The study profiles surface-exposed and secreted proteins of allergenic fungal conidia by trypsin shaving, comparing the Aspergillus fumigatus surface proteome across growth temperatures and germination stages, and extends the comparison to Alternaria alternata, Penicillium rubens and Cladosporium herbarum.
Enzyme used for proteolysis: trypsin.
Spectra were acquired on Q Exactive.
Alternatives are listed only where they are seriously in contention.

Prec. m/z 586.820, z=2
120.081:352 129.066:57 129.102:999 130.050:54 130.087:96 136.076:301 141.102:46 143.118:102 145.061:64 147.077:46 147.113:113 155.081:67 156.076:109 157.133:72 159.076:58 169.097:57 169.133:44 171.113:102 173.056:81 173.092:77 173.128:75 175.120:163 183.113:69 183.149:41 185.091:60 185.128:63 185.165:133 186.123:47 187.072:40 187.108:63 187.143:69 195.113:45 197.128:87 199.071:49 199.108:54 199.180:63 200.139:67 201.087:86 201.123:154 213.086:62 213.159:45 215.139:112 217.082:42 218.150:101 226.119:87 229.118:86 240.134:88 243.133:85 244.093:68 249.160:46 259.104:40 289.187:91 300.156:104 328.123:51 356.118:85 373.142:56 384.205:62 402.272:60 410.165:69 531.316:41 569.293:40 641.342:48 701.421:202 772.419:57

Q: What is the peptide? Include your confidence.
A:
- SGNNVGLELAAK (0.99)

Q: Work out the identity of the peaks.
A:
y1-18 129.102
y7 701.421
y2-17 201.123
y1 147.113
y2 218.150
y1-17 130.087
y3 289.187
b4-17 356.118
y2-18 200.139
b2 145.061
y4 402.272
y5 531.316
b3 259.104

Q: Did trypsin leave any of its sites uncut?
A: Count: 0.

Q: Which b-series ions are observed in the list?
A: b2 and b3.

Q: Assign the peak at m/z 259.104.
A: At m/z 259.104 the ion is b3, which denotes the first 3 residues (SGN), charge 1+.